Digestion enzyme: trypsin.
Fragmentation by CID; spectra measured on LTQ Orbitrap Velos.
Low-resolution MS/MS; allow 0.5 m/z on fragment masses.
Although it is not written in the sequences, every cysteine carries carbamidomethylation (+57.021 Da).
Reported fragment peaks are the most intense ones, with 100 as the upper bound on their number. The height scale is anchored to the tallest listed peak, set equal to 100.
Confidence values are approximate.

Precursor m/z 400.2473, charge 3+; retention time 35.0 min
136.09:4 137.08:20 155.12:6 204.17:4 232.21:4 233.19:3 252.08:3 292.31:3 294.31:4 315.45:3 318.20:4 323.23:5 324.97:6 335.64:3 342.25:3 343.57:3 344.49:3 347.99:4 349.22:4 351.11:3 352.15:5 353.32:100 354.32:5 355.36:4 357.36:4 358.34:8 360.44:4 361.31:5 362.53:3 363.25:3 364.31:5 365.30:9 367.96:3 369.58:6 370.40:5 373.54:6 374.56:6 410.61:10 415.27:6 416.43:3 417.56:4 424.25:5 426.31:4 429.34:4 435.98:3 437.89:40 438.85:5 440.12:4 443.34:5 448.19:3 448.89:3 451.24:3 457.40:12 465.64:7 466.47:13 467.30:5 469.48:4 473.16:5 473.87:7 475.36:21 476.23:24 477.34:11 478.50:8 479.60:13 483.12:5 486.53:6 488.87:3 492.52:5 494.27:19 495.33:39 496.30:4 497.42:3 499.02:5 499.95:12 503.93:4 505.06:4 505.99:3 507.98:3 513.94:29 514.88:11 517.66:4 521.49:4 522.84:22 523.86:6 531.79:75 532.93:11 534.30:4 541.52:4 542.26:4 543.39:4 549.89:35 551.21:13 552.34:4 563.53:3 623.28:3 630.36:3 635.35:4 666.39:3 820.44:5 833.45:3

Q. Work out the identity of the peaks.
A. 155.12 y1 +K[+8.0142], 415.27 y3 +FL, 353.32 y6++ +GPK[+8.0142], 820.44 y7 +D, 410.61 y7++, 475.36 y8++ +E, 531.79 y9++ +L, 494.27 b4, 137.08 y1-H2O, 476.23 b4-H2O, 457.40 b8-H2O++, 513.94 b9-H2O++, 466.47 b8++ or y8-H2O++, 522.84 b9++ or y9-H2O++, 551.21 b5 or y4

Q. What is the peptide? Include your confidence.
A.
1. K[+8.0142]LEDGPK[+8.0142]FLK[+8.0142]	0.99

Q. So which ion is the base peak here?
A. The ion observed at m/z 353.32 is y6++. It represents the last 6 residues (GPKFLK), charge 2+.

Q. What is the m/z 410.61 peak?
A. The m/z 410.61 peak is y7++, meaning the last 7 residues (DGPKFLK), charge 2+.

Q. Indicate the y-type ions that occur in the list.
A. y1, y3, y6, y7, y8 and y9.

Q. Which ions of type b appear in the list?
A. b4.